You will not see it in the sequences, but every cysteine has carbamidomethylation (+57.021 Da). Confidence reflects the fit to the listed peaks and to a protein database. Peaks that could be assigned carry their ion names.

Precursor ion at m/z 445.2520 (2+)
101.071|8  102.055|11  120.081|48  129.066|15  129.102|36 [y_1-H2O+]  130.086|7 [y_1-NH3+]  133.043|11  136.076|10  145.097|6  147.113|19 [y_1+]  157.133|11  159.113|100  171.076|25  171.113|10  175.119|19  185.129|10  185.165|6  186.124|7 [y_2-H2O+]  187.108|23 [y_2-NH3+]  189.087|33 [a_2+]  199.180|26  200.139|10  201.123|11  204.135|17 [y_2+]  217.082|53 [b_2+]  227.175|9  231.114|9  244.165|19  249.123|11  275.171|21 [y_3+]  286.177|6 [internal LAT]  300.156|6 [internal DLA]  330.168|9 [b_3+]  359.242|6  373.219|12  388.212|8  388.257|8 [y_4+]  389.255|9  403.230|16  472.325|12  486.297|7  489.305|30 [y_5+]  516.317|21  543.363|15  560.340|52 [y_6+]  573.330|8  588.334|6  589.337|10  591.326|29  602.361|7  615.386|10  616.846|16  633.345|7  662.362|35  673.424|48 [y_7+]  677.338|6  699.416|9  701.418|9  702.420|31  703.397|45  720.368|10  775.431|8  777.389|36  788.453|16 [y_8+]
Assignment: TDLATLAGK (99%)
Mods: none
Backbone bonds with an ion: 8 of 8
Residues the ladder does not order: none
Likely interfering peptide: SVCAILAR/2 at m/z 445.25, with y_1+ 175.119, y_3+ 359.242, y_4+ 472.325, y_5+ 543.363, y_6+ 703.397

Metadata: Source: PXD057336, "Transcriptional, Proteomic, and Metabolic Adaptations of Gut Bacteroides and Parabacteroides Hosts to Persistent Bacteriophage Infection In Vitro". Protein digestion was performed with trypsin. Fragmentation: HCD; instrument: Orbitrap Exploris 480.